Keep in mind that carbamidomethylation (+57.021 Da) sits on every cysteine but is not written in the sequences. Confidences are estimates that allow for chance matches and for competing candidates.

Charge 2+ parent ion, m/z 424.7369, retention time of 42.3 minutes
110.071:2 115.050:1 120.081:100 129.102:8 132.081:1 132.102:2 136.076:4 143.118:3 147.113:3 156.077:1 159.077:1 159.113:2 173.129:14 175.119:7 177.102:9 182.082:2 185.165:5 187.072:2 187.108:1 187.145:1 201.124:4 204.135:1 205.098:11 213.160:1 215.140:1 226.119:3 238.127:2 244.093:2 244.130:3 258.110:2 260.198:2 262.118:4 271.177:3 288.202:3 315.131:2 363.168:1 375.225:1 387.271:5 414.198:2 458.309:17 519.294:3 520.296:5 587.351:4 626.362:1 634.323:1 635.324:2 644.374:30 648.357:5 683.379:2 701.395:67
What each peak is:
  120.081 imm. F
  701.395 y7
  644.374 y6
  458.309 y4
  205.098 b2
  177.102 a2
  175.119 y1
  185.165 internal VL-CO
  387.271 y3
  587.351 y5
  262.118 b3
  288.202 y2
  271.177 y2-NH3
  258.110 internal GEA
  315.131 internal GGEA
  187.072 internal GE
  683.379 y7-H2O
  244.093 internal GGE
  213.160 internal VL
  115.050 internal GG
  159.077 internal GE-CO
  626.362 y6-H2O
ID: FGGEAVLR (confidence 99%)
Modifications: none
Chemical formula: C38H61N11O11
Calculated mass: 847.4552 Da
Explained intensity: 78%
Bond coverage: 7 of 7
Protein's organism: Danio rerio
Order taken from the database: none

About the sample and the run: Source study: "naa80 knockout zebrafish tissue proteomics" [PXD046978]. organism=Danio rerio. Recorded for this sample: material: gut; genotype: wild type. Protease used: trypsin. How were the spectra acquired? On Orbitrap Exploris 480, using HCD.